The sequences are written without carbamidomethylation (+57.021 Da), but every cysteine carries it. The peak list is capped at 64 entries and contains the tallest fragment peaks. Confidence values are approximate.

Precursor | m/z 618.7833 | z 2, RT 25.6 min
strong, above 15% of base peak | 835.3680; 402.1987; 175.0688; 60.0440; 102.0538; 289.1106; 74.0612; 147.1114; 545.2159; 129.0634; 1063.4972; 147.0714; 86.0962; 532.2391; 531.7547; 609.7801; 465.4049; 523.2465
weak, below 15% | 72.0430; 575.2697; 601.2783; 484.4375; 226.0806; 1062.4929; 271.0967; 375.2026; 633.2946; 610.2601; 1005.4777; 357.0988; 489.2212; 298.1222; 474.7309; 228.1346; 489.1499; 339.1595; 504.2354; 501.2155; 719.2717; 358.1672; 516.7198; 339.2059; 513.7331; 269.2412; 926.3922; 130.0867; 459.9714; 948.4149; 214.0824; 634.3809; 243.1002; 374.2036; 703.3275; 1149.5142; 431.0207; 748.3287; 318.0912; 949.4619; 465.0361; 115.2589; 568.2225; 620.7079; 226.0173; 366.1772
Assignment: SSGGLSDDEIEK
Reliability: 99%
Modifications: none
Molecular formula: C49H81N13O24
Monoisotopic mass: 1235.5517 Da
Matched intensity: 56%
Backbone bonds with an ion: 9 of 11
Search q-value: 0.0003
Neutral mass: 1235.552 Da
Labelled peaks: y7 (835.3680), b5 (402.1987), b2 (175.0688), a1 (60.0440), imm. E (102.0538), b4 (289.1106), y1 (147.1114), imm. L/I (86.0962), y10++ (531.7547), precursor-H2O++ (609.7801), y10-NH3++ (523.2465), y11++ (575.2697), y10 (1062.4929), b4-H2O (271.0967), y5 (633.2946), precursor-NH3++ (610.2601), y9 (1005.4777), b6 (489.2212), y8++ (474.7309), int. GGL (228.1346), b8 (719.2717), y1-NH3 (130.0867), b3-H2O (214.0824), a5 (374.2036), y11 (1149.5142), y6 (748.3287), int. SDD (318.0912)

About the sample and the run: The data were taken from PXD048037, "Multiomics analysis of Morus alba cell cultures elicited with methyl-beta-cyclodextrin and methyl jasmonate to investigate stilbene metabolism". Taxonomy: Morus alba. Conditions of this sample: material: suspension culture cells; extract: total protein, phenol extraction, tryptic digest. The peptides result from digestion with trypsin. Recorded with CID fragmentation (instrument: 6550 iFunnel Q-TOF LC/MS).